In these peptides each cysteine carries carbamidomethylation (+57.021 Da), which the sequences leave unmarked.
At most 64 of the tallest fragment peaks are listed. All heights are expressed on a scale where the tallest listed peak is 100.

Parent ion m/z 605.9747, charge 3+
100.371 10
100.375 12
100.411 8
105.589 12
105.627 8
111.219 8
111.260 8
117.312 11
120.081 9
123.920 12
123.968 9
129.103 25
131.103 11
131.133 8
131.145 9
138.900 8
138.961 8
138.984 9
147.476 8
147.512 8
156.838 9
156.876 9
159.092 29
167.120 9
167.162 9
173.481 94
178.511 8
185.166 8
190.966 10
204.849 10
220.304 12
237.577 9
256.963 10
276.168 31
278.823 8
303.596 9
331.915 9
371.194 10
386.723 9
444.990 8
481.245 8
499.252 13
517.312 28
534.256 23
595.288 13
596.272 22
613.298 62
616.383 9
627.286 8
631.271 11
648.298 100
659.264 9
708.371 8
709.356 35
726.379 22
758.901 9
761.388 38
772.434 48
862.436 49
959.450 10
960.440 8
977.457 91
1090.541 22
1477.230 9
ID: QELQNLLDTLNEETR [confident, 99%]
Modifications: none
Formula: C75H126N22O30
Error: +0.7 ppm
Intensity explained: 49%
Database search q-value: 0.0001
Protein's organism: Nitratidesulfovibrio vulgaris
Observed mass: 1814.902 Da
Stretches of unproven order: Q1-L3, T14-R15
Assignments:
276.168	y2
371.194	b3
481.245	b4-18
499.252	b4
534.256	y4
595.288	b5-18
596.272	b5-17
613.298	b5
631.271	y5-17
648.298	y5
708.371	b6-18
709.356	b6-17
726.379	b6
761.388	y6
862.436	y7
959.450	y8-18
960.440	y8-17
977.457	y8
1090.541	y9

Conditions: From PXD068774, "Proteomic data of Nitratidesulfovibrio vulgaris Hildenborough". In terms of species, the sample is from Nitratidesulfovibrio vulgaris str. Hildenborough. Conditions of this sample: strain: Hildenborough DSM 644; material: whole cell pellet; treatment: no sulfamethoxazole; dose: 0 µM; medium: hydrogen, acetate, sulfate; time: day 31, late stationary phase; extract: tryptic digest of crude extract. Proteolysis was carried out with trypsin. Fragment spectra were generated by HCD and measured on Orbitrap Fusion.